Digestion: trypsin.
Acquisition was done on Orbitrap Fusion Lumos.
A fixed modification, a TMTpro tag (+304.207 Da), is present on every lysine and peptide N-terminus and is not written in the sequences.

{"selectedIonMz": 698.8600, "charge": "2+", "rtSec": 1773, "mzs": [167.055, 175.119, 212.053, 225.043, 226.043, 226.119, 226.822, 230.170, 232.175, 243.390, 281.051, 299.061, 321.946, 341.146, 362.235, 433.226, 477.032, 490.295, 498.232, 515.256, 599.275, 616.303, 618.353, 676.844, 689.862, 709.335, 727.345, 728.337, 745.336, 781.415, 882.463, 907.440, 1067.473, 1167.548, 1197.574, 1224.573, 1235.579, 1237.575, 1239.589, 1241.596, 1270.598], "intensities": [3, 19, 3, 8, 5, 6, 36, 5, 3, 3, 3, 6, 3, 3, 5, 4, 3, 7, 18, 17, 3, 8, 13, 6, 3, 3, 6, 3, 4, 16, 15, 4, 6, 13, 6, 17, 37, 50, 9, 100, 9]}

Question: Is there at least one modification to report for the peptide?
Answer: None to report.

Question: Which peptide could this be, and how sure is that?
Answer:
1) GQQYTPQDR, probability 0.99

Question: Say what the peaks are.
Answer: 175.119 = y1, 341.146 = internal PQD, 362.235 = b1, 490.295 = b2, 498.232 = y4-NH3, 515.256 = y4, 599.275 = y5-NH3, 616.303 = y5, 618.353 = b3, 781.415 = b4, 882.463 = b5

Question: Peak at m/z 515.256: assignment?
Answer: That's y4 at m/z 515.256, in other words the last 4 residues (PQDR), charge 1+.

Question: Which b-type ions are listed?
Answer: b1, b2, b3, b4 and b5.

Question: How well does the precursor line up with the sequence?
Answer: The theoretical m/z is 698.8606, which gives an error of -0.9 ppm.

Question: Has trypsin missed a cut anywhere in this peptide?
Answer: No missed sites.